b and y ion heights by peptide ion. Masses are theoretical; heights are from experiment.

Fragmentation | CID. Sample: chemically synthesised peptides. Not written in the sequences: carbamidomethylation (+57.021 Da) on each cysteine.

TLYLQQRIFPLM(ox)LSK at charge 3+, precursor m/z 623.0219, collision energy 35
> 215.139:5 "b(2)"
> 352.704:2 "y(6)²⁺"
> 378.202:3 "b(3)"
> 452.256:3 "b(7)²⁺"
> 491.286:1 "b(4)"
> 494.264:4 "y(4)"
> 508.798:5 "b(8)²⁺"
> 560.831:2 "y(9)²⁺"
> 582.332:7 "b(9)²⁺"
> 607.348:2 "y(5)"
> 688.890:9 "y(11)²⁺"
> 704.401:15 "y(6)"
> 745.432:14 "y(12)²⁺"
> 817.460:3 "b(13)²⁺"
> 826.963:100 "y(13)²⁺"
> 851.470:7 "y(7)"
> 964.554:2 "y(8)"

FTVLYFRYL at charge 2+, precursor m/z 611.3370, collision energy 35
> 249.123:12 "b(2)"
> 295.165:20 "y(2)"
> 299.671:2 "y(4)²⁺"
> 348.192:15 "b(3)"
> 381.203:6 "y(5)²⁺"
> 437.745:2 "y(6)²⁺"
> 451.266:20 "y(3)"
> 461.276:34 "b(4)"
> 464.258:22 "b(7)²⁺"
> 487.279:25 "y(7)²⁺"
> 537.803:11 "y(8)²⁺"
> 545.790:68 "b(8)²⁺"
> 598.335:58 "y(4)"
> 624.339:20 "b(5)"
> 761.398:100 "y(5)"
> 771.408:12 "b(6)"
> 874.482:48 "y(6)"
> 927.509:33 "b(7)"
> 973.551:42 "y(7)"
> 1074.598:4 "y(8)"
> 1090.572:13 "b(8)"

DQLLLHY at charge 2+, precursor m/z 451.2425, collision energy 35
> 182.081:11 "y(1)"
> 244.093:65 "b(2)"
> 319.140:14 "y(2)"
> 357.177:36 "b(3)"
> 360.706:6 "b(6)²⁺"
> 393.729:2 "y(6)²⁺"
> 432.224:42 "y(3)"
> 470.261:15 "b(4)"
> 545.308:58 "y(4)"
> 583.345:7 "b(5)"
> 658.392:100 "y(5)"
> 720.404:17 "b(6)"

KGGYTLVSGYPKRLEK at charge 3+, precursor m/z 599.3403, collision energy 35
> 385.748:4 "y(6)²⁺"
> 495.790:1 "y(8)²⁺"
> 539.306:3 "y(9)²⁺"
> 545.341:4 "y(4)"
> 588.840:3 "y(10)²⁺"
> 620.340:3 "b(6)"
> 645.382:3 "y(11)²⁺"
> 673.436:1 "y(5)"
> 695.906:6 "y(12)²⁺"
> 719.409:2 "b(7)"
> 760.933:2 "b(14)²⁺"
> 770.488:23 "y(6)"
> 777.438:2 "y(13)²⁺"
> 805.949:6 "y(14)²⁺"
> 806.441:8 "b(8)"
> 825.454:28 "b(15)²⁺"
> 834.459:100 "y(15)²⁺"
> 863.462:5 "b(9)"
> 990.573:2 "y(8)"
> 1026.526:3 "b(10)"
> 1077.605:3 "y(9)"

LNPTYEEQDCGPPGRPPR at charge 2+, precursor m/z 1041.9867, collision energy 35
> 369.224:9 "y(3)"
> 497.256:12 "y(9)²⁺"
> 554.769:2 "y(10)²⁺"
> 582.347:1 "y(5)"
> 589.298:2 "b(5)"
> 618.799:8 "y(11)²⁺"
> 679.400:2 "y(6)"
> 683.320:8 "y(12)²⁺"
> 718.341:2 "b(6)"
> 747.841:2 "y(13)²⁺"
> 776.453:5 "y(7)"
> 829.373:5 "y(14)²⁺"
> 833.474:6 "y(8)"
> 847.383:4 "b(7)"
> 857.878:1 "b(15)²⁺"
> 879.897:1 "y(15)²⁺"
> 928.423:22 "y(16)²⁺"
> 954.931:3 "b(17)²⁺"
> 975.442:8 "b(8)"
> 985.445:4 "y(17)²⁺"
> 993.505:100 "y(9)"
> 1090.469:11 "b(9)"
> 1108.532:3 "y(10)"
> 1236.590:3 "y(11)"
> 1250.499:1 "b(10)"
> 1307.521:1 "b(11)"
> 1365.633:1 "y(12)"
> 1714.749:17 "b(15)"

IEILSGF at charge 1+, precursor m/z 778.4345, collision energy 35
> 243.134:13 "b(2)"
> 310.140:5 "y(3)"
> 356.218:30 "b(3)"
> 423.224:16 "y(4)"
> 469.302:24 "b(4)"
> 536.308:24 "y(5)"
> 556.334:25 "b(5)"
> 613.356:100 "b(6)"
> 665.350:3 "y(6)"